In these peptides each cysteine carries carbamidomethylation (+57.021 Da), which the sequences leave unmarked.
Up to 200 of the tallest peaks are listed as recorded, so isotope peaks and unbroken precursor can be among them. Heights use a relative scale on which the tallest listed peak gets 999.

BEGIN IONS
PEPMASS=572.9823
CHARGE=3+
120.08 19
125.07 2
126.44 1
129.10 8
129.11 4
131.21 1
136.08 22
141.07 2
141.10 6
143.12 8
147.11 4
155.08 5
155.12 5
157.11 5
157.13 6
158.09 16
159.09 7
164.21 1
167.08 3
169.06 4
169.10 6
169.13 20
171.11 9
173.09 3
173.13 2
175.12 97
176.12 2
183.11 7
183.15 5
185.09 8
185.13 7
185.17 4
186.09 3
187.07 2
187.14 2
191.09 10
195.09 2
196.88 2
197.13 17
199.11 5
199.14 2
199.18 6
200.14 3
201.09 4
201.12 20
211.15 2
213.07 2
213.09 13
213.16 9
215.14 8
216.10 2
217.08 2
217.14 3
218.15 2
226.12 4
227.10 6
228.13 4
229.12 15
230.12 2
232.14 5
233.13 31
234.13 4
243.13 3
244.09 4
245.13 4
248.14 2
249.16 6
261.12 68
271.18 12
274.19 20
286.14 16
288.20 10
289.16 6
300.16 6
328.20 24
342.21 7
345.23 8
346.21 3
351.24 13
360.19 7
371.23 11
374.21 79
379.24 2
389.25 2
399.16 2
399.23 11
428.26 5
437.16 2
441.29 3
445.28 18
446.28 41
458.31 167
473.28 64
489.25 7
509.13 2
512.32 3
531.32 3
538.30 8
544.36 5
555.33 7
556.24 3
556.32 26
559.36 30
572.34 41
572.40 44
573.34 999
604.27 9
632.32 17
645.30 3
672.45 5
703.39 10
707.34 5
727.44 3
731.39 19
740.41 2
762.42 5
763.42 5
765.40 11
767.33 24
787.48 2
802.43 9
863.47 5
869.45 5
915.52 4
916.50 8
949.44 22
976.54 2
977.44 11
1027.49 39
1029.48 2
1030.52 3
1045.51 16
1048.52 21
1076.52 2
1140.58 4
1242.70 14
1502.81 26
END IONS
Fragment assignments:
175.12 → y1
446.28 → y4
1027.49 → b9-H2O
559.36 → y5
120.08 → imm(F)
1045.51 → b9
158.09 → y1-NH3
271.18 → y2-NH3
765.40 → b7-H2O
399.23 → internal-DILG
288.20 → y2
342.21 → internal-DIL
300.16 → b3
672.45 → y6
428.26 → y4-H2O
157.11 → y1-H2O
1140.58 → b10-H2O
169.06 → b2-H2O
787.48 → y7
389.25 → y3
176.12 → y1 13C
187.07 → b2
ID: EGLTRPEFDILGTLR (0.90)
Modified residues: none; Theoretical neutral mass: 1715.9206 Da; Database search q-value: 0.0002; Protein: HTH-type transcriptional regulator/BAS1801 (SRIMR7_06245, A0ABY3YW64); Taxon: Streptomyces rimosus; Measured neutral mass: 1715.925 Da; Residues whose order the peaks leave open: E1-G2, T4-F8

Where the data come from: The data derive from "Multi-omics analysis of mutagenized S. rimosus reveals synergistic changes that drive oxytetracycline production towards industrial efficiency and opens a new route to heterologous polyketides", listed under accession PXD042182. The specimen is from Streptomyces rimosus subsp. rimosus. Experimental condition: material: cells. The protease here was trypsin. The mass spectrometer used for acquisition was Q Exactive HF. The software merged each recognised isotope cluster into one peak at charge 1.